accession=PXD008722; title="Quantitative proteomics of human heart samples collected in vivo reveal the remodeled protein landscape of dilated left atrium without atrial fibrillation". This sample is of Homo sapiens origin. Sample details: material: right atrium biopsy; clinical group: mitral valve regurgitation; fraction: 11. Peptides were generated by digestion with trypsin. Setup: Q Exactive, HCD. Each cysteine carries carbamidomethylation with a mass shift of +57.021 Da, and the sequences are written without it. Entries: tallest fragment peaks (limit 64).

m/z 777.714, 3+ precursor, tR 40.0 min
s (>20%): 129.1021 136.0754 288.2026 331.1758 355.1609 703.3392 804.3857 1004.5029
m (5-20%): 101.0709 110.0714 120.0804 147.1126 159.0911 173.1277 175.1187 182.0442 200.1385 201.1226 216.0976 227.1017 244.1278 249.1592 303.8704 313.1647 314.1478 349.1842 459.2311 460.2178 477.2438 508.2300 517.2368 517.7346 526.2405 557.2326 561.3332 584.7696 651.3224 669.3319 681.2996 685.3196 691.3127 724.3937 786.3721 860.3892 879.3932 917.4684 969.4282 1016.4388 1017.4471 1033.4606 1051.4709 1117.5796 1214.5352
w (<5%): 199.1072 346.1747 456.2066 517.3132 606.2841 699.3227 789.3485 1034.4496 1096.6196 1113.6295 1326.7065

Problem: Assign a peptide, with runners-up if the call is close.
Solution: QSNNKYAASSYLSLTPEQW(ox)K, probability 90%

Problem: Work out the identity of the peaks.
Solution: 101.0709 a1, 129.1021 y1-H2O, 136.0754 imm. Y, 147.1126 y1, 159.0911 imm. W, 173.1277 internal-LS-CO, 199.1072 internal-TP, 201.1226 internal-LS, 216.0976 b2, 227.1017 internal-PE, 331.1758 y2-H2O, 349.1842 y2, 355.1609 internal-PEQ, 456.2066 internal-TPEQ, 459.2311 y7++, 460.2178 y3-NH3, 477.2438 y3, 517.2368 b10-H2O++, 517.7346 b10-NH3++, 526.2405 b10++, 557.2326 internal-PEQW(ox), 606.2841 y4, 685.3196 y5-H2O, 699.3227 b13-NH3++, 703.3392 y5, 786.3721 y6-H2O, 789.3485 b7-NH3, 804.3857 y6, 860.3892 b8-NH3, 917.4684 y7, 1004.5029 y8, 1033.4606 b10-H2O, 1034.4496 b10-NH3, 1051.4709 b10, 1117.5796 y9, 1214.5352 b11

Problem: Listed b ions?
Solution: b2, b10 and b11.

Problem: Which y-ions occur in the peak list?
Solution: y1, y2, y3, y4, y5, y6, y7, y8 and y9.

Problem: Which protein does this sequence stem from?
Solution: Immunoglobulin lambda-1 light chain (P0DOX8), residues 171 to 190; it is shared, with other genes numbering 6.

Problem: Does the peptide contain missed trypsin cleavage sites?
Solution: 1 skipped, after K5.